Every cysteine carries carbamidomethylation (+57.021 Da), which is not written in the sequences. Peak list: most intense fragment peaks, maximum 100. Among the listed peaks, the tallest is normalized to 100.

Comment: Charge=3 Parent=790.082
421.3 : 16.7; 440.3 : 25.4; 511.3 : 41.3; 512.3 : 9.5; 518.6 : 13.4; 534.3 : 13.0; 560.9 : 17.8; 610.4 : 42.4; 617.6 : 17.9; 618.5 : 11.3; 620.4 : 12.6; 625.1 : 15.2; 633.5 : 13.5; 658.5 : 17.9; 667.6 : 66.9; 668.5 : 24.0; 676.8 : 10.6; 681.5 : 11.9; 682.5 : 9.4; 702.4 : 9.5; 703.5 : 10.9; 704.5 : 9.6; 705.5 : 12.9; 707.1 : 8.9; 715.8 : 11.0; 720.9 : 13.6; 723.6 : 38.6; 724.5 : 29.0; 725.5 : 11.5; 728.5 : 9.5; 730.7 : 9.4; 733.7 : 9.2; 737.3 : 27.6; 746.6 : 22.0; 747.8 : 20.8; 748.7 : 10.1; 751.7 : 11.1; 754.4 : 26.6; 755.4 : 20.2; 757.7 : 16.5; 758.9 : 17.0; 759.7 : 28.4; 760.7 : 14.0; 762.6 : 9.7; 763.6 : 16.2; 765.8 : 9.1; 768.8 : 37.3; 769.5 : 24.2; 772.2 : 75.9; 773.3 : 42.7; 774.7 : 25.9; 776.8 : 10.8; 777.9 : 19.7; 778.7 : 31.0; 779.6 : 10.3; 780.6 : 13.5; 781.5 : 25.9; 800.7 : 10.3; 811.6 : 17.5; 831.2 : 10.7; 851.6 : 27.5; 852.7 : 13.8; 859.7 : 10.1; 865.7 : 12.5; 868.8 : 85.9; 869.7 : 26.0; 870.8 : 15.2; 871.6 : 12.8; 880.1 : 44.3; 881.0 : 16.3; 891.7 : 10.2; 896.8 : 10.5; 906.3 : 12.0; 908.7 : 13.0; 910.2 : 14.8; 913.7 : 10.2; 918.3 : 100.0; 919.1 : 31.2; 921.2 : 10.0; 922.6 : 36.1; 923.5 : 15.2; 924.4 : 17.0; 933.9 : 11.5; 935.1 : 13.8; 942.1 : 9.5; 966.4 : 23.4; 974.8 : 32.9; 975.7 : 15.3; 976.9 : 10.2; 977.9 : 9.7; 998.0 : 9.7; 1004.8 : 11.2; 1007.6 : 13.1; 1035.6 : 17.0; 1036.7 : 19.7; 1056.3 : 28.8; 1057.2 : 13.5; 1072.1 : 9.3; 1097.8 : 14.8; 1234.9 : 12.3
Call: CPYLVNEMINVIAQLVAGAHR
Est. probability: 0.99
Other contenders: none
Molecular formula: C104H170N30O29S2 | Theoretical neutral mass: 2367.2191 Da | Explained intensity: 37% | Backbone bonds with an ion: 15 of 20 | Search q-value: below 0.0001 | Observed mass: 2367.224 Da | Order taken from the database: C1-P2, E7-M8, N10-V11, G18-H20
Marked peaks:
  440.3 y4
  511.3 y5
  610.4 y6
  723.6 y7
  851.6 y8
  922.6 y9
  1035.6 y10
  518.6 y10(2+)
  625.1 y12(2+)
  681.5 y13(2+)
  811.6 y15(2+)
  868.8 y16(2+)
  918.3 y17(2+)
  974.8 y18(2+)
  1056.3 y19(2+)
  421.3 b3
  534.3 b4
  633.5 b5
  667.6 b11(2+)
  880.1 b15(2+)
  1097.8 b20(2+)
  512.3 y5+i
  852.7 y8+i
  923.5 y9+i

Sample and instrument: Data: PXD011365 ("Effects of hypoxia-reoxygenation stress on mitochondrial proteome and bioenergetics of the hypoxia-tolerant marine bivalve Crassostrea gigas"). Organism(s): Magallana gigas. The sample: material: gill mitochondria; extract: phosphoprotein-enriched mitochondrial proteins. The protease used was trypsin. Fragment tolerance: 0.5 m/z.